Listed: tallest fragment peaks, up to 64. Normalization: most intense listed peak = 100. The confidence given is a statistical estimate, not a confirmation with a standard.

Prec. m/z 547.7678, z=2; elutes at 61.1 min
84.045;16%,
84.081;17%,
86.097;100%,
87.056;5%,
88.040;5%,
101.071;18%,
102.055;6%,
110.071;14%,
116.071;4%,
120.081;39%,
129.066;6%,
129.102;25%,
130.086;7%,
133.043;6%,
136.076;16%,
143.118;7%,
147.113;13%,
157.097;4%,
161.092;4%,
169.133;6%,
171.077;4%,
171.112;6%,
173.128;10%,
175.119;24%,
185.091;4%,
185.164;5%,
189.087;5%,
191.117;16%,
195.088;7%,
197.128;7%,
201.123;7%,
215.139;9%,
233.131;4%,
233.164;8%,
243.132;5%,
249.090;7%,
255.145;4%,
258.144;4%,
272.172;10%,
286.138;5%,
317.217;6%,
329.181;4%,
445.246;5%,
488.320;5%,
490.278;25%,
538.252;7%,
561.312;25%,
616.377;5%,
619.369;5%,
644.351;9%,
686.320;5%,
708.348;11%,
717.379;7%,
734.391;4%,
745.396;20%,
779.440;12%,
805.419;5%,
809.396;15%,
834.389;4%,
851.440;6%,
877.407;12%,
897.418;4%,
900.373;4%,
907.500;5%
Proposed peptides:
1) DGITM[Oxidation]APAFR [secure]
Mods: oxidation on M5 | Chemical formula: C47H75N13O15S | Monoisotopic mass: 1093.5226 Da | Explained intensity: 42% | Bonds covered: 5 of 9 | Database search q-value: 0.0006 | Protein match: Fibronectin type III and SPRY domain-containing protein 1 (Fsd1, Q7TPM6) | Residues the ladder does not order: D1-I3, P7-F9
Annotation:
immonium L/I	86.097
a1	88.040
immonium F	120.081
y1	175.119
a3	258.144
b3	286.138
y4	490.278
y5	561.312
y6-64	644.351
y6	708.348
y7-64	745.396
y7	809.396

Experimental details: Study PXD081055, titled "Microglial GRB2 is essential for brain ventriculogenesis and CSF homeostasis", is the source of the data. Biological source: Mus musculus. Sample details: material: whole brain; genotype: wild type (Grb2 fl/fl control). The enzyme used for digestion was trypsin. How were the spectra acquired? On Q Exactive Plus, using HCD.